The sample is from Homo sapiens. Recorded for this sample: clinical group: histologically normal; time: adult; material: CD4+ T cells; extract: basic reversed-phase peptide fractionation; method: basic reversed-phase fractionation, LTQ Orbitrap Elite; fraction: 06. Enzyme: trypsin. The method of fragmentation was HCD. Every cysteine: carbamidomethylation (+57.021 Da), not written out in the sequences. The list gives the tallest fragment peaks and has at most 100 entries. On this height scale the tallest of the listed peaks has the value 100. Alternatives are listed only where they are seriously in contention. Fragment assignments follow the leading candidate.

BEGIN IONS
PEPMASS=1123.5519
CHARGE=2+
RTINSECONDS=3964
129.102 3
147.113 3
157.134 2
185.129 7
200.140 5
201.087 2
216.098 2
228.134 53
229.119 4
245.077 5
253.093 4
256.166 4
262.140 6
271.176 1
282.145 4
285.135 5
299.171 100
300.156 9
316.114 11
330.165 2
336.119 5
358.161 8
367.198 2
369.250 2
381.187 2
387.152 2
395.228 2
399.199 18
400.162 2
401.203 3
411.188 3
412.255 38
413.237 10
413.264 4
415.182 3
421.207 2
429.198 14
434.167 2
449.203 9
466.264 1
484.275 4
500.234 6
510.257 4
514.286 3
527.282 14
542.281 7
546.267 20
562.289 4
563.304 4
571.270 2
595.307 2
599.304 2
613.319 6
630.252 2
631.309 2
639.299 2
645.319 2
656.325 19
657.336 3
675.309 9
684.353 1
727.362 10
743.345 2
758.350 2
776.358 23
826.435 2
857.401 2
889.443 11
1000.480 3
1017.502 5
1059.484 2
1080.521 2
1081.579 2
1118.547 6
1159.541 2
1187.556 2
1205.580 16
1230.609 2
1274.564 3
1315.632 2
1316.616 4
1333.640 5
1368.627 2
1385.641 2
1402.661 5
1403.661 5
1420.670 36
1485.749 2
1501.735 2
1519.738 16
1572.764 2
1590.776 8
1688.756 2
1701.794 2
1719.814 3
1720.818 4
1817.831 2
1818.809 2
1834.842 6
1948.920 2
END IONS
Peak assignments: 147.113 y1, 262.140 y2, 399.199 y3, 546.267 y4, 675.309 y5, 776.358 y6, 889.443 y7, 1017.502 y8, 1118.547 y9, 1205.580 y10, 1333.640 y11, 1420.670 y12, 1519.738 y13, 1590.776 y14, 1719.814 y15, 1834.842 y16, 228.134 b2, 299.171 b3, 412.255 b4, 527.282 b5, 656.325 b6, 727.362 b7, 826.435 b8, 129.102 y1-H2O, 381.187 y3-H2O, 758.350 y6-H2O, 1000.480 y8-NH3, 1315.632 y11-H2O, 1316.616 y11-NH3, 1402.661 y12-H2O, 1501.735 y13-H2O, 1572.764 y14-H2O, 1701.794 y15-H2O, 1817.831 y16-NH3, 200.140 a2, 271.176 a3, 157.134 int. LA-CO, 185.129 int. LA, 201.087 int. EA, 216.098 int. SQ, 229.119 int. LD, 245.077 int. DE, 253.093 int. HD, 285.135 int. FH, 300.156 int. ALD, 316.114 int. DEA, 358.161 int. LDE, 400.162 int. FHD, 413.237 int. LALD, 415.182 int. DEAV, 429.198 int. ALDE, 1403.661 y12-H2O 13C, 1720.818 y15 13C
Call: [+43.0058]-ALALDEAVSQSTQITEFHDK
Posterior probability: 0.99
Chemical formula: C96H152N26O36; Monoisotopic mass: 2245.0863 Da; Matched intensity: 81%; Cleavages seen: 18 of 19; Protein match: Microtubule-actin cross-linking factor 1, isoforms 6/7 (MACF1, O94854); Organism: Homo sapiens; Residues whose order the peaks leave open: A1-L2